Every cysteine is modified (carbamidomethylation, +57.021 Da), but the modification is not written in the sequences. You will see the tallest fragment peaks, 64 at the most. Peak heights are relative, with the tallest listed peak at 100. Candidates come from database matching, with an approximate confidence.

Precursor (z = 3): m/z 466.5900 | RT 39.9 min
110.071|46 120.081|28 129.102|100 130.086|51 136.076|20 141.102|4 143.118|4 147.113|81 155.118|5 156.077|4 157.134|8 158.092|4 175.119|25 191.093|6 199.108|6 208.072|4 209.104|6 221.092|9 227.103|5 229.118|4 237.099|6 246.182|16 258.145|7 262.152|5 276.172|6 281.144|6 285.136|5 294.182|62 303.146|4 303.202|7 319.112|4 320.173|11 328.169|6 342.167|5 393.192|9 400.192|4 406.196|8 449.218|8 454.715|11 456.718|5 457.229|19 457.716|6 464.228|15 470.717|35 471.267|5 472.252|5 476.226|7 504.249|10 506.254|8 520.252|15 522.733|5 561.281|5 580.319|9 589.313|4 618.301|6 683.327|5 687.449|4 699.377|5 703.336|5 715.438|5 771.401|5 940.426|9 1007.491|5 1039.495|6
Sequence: YRHPEQEVLVK
Assignment confidence: confident, 99%
Lower-ranked matches: none found
Modified residues: none
Formula: C63H100N18O18
Theoretical neutral mass: 1396.7463 Da
Precursor error: +1.3 ppm
Observed mass: 1396.748 Da
Assigned peaks: 147.113 [y1], 246.182 [y2], 715.438 [y6], 471.267 [y8++], 320.173 [b2], 457.229 [b3], 229.118 [b3++], 683.327 [b5], 342.167 [b5++], 406.196 [b6++], 940.426 [b7], 470.717 [b7++], 1039.495 [b8], 520.252 [b8++], 129.102 [y1-H2O], 130.086 [y1-NH3], 303.146 [b2-NH3], 699.377 [prec++], 199.108 [PE-CO internal], 227.103 [PE internal], 110.071 [imm. H], 136.076 [imm. Y]

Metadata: For digestion, trypsin was used. Fragmentation: HCD; instrument: Orbitrap Exploris 480.